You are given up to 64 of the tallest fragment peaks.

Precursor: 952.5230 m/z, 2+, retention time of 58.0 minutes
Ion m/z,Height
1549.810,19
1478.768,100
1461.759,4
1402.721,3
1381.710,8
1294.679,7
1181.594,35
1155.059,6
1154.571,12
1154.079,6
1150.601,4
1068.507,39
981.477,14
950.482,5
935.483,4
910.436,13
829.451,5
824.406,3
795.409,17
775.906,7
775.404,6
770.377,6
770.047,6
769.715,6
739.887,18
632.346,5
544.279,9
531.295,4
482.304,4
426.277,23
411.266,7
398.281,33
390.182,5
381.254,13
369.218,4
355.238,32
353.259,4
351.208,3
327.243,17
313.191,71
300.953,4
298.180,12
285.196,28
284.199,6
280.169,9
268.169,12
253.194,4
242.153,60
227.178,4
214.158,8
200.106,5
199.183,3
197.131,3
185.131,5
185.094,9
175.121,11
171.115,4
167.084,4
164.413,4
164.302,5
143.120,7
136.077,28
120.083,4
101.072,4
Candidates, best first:
1. AGIIAPSILSADYTNLER [99%]
Modifications: none | Calculated mass: 1903.0051 Da | Precursor mass error: +13.8 ppm | Precursor neutral mass: 1903.031 Da | Residues whose order the peaks leave open: A1-I3, N15-E17
Ion assignments: a2 (101.072), immonium Y (136.077), internal GI-CO (143.120), internal PS-H2O (167.084), internal GI (171.115), y1 (175.121), internal PS (185.094), internal IA (185.131), internal II-CO (199.183), a3 (214.158), internal II (227.178), b3 (242.153), internal PSI-H2O (280.169), internal GII (284.199), internal PSI (298.180), a4 (327.243), b4 (355.238), internal IAPS (369.218), a5 (398.281), internal PSIL (411.266), b5 (426.277), y4 (531.295), y5 (632.346), y13 2+ (739.887), y14 2+ (775.404), y14 2+ 13C (775.906), y6 (795.409), y7 (910.436), y8 (981.477), y9 (1068.507), y10 (1181.594), y11 (1294.679), y12 (1381.710), y13 (1478.768), y14 (1549.810)

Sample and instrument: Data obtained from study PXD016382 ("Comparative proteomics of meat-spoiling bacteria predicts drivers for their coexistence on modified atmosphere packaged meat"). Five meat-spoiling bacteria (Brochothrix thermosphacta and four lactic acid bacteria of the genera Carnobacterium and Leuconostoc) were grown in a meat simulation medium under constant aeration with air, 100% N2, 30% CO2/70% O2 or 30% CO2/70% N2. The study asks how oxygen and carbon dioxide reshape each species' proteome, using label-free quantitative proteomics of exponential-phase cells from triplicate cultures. Conditions of this sample: material: bacterial cells; medium: meat simulation medium; time: exponential growth phase. Proteins were subjected to digestion with trypsin. Instrument = Q Exactive HF-X; fragmentation = HCD.